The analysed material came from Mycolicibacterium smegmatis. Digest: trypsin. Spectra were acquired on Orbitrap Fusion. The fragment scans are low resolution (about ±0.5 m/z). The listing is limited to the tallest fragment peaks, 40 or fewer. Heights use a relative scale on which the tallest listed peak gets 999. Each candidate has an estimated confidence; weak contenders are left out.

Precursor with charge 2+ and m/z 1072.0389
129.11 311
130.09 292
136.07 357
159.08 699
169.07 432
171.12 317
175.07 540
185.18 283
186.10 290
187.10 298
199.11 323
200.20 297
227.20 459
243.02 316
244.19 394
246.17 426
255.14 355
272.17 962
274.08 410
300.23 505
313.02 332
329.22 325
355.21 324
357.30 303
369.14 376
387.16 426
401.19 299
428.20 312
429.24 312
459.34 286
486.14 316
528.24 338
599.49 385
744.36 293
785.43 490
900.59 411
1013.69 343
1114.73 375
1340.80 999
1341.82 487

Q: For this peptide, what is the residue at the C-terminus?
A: The residue is arginine (R).

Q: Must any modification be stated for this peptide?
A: No, nothing to report.

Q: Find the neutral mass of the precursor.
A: 2142.063 Da. Working: subtract the proton mass 1.00728 from the m/z, then multiply by 2.

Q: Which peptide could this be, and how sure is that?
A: WLSWDDPETLDADVVILR (prob. 0.99)

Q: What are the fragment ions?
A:
1340.80: y12
272.17: a2
175.07: y1
300.23: b2
785.43: b6-H2O or y7
1341.82: y12 M+1
387.16: b3
900.59: y8
599.49: y5
1114.73: y10
1013.69: y9
401.19: y3

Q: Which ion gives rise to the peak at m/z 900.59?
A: The m/z 900.59 peak is y8, meaning the last 8 residues (DADVVILR), charge 1+.

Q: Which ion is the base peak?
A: m/z 1340.80, ion y12, the last 12 residues (PETLDADVVILR), charge 1+.